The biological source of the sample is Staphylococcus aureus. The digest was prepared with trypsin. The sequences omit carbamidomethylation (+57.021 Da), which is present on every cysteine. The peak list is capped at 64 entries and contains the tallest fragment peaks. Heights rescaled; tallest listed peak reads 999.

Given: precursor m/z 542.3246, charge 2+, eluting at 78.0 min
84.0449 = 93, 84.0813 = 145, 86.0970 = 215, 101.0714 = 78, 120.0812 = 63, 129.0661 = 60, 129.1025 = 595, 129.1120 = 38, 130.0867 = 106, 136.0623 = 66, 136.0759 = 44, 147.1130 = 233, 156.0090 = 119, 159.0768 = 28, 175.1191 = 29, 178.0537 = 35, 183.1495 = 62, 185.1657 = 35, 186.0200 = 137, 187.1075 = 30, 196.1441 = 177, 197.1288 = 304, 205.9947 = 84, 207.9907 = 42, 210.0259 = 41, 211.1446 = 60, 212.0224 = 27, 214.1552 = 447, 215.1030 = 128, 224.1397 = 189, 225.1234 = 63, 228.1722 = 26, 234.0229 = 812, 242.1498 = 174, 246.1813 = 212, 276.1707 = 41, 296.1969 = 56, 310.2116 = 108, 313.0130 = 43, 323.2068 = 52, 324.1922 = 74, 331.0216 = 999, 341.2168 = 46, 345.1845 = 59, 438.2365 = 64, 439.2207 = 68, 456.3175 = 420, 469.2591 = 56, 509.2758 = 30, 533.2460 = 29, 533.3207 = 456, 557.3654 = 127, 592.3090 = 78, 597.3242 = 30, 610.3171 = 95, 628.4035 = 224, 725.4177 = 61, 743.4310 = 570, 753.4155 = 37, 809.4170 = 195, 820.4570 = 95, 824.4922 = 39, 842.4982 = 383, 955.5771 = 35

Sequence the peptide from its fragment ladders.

Precursor m/z 542.3246 at 2+ works out to 1082.635 Da neutral mass.

y ladder from the C-terminus, baseline water + proton = 19.018:
y1 147.1130: +128.0952 = K
y2 246.1813: +99.0683 = V
y4 456.3175: +210.1362 = a gap consistent with L/I + P
y5 557.3654: +101.0479 = T
y6 628.4035: +71.0381 = A
y7 743.4310: +115.0275 = D
y8 842.4982: +99.0672 = V
y9 955.5771: +113.0789 = L/I
Last y ion to MH+: 128.06 = Q

b series, read from the N-terminus, beginning at a proton (1.007):
b2 242.1498: +241.1425 = a gap consistent with L/I + Q
b3 341.2168: +99.0670 = V

Reading, N- to C-terminus: QLVDAT(210.1362 Da)VK (unresolved stretches are given as masses). L is written for L/I.

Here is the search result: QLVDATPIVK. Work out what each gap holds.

Gap 210.1362 -> PI (210.137)
The peptide's calculated mass is 1082.634 Da.

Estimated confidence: near certain
Marked peaks: [(129.1025, "y1-H2O"), (743.4310, "y7"), (533.3207, "parent-H2O 2+"), (214.1552, "a2"), (456.3175, "y4"), (842.4982, "y8"), (147.1130, "y1"), (628.4035, "y6"), (86.0970, "Imm-L/I"), (246.1813, "y2"), (224.1397, "b2-H2O"), (242.1498, "b2"), (84.0813, "Imm-K-NH3"), (215.1030, "internal VD"), (557.3654, "y5"), (310.2116, "internal PIV"), (130.0867, "y1-NH3"), (820.4570, "b8-H2O"), (610.3171, "b6-H2O"), (84.0449, "Imm-Q-NH3"), (101.0714, "a1"), (324.1922, "b3-NH3"), (439.2207, "b4-NH3"), (438.2365, "b4-H2O"), (225.1234, "b2-NH3"), (183.1495, "internal PI-CO"), (725.4177, "y7-H2O"), (211.1446, "internal PI"), (323.2068, "b3-H2O"), (341.2168, "b3"), (824.4922, "y8-H2O"), (955.5771, "y9"), (187.1075, "internal VD-CO"), (509.2758, "b5-H2O"), (228.1722, "y2-H2O")]